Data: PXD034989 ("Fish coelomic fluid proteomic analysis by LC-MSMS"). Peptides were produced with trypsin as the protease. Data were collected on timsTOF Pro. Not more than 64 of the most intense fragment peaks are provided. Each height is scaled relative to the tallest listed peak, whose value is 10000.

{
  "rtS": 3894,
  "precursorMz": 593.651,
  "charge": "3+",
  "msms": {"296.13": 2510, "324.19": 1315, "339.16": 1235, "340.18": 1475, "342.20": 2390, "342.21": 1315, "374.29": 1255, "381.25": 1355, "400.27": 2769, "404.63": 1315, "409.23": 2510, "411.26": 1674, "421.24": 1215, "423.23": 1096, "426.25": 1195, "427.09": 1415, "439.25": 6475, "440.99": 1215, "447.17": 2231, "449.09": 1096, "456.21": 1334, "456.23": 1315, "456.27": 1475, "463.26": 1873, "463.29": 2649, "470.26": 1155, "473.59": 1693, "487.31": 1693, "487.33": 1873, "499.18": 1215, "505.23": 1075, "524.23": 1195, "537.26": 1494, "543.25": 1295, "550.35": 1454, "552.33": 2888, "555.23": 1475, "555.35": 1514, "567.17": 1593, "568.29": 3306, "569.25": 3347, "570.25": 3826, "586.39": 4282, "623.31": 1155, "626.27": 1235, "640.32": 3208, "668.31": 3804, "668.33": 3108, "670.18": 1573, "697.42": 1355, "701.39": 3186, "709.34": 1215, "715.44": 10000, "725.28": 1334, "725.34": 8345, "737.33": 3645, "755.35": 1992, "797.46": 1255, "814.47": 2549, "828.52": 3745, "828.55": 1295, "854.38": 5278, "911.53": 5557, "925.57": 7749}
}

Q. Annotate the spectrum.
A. 487.33 -> y4; 586.39 -> y5; 715.44 -> y6; 828.52 -> y7; 925.57 -> y8; 463.29 -> y8(2+); 296.13 -> b3; 409.23 -> b4; 569.25 -> b5; 668.33 -> b6; 725.34 -> b7; 854.38 -> b8; 697.42 -> y6-18; 640.32 -> a6; 324.19 -> internal LEV-18; 340.18 -> internal EPL; 342.20 -> internal LEV; 439.25 -> internal PLEV

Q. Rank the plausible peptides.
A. THGIC(+57.02)VGEPLEVIVQK
Est. probability: 99%